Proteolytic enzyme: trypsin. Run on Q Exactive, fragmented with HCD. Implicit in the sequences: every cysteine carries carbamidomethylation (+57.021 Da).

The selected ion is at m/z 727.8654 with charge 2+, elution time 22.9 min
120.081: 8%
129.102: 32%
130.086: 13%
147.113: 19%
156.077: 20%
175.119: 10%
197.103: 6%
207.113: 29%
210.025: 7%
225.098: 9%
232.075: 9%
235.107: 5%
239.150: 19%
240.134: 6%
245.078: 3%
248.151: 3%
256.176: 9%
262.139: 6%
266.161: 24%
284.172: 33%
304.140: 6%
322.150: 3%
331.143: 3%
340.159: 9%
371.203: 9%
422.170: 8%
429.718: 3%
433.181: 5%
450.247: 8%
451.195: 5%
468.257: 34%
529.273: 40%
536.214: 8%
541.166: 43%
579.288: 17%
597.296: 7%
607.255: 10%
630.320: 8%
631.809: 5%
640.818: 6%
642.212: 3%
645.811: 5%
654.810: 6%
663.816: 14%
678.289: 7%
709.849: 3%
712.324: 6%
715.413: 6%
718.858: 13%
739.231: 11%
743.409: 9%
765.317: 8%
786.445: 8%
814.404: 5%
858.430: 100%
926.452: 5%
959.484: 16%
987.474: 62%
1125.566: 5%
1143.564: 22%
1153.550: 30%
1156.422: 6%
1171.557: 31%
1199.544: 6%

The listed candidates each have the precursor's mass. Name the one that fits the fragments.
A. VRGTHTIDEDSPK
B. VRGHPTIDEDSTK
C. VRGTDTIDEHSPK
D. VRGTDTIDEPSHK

VRGTDTIDEPSHK, candidate D.

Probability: 99%
Fragment annotation: {"129.102": "y1-H2O+", "130.086": "y1-NH3+", "147.113": "y1+", "197.103": "SH-CO internal", "225.098": "SH internal", "239.150": "b2-NH3+", "245.078": "DE internal", "256.176": "b2+", "266.161": "y2-H2O+", "284.172": "y2+", "304.140": "PSH-H2O internal", "322.150": "PSH internal", "371.203": "y3+", "429.718": "b8++", "450.247": "y4-H2O+", "451.195": "EPSH internal", "468.257": "y4+", "529.273": "b5+", "579.288": "y5-H2O+", "597.296": "y5+", "630.320": "b6+", "645.811": "b12-H2O++", "654.810": "b12++", "712.324": "y6+", "715.413": "a7+", "718.858": "precursor-H2O++", "743.409": "b7+", "858.430": "b8+", "926.452": "y8+", "959.484": "a9+", "987.474": "b9+", "1143.564": "a11+", "1153.550": "b11-H2O+", "1171.557": "b11+", "1199.544": "y11+"}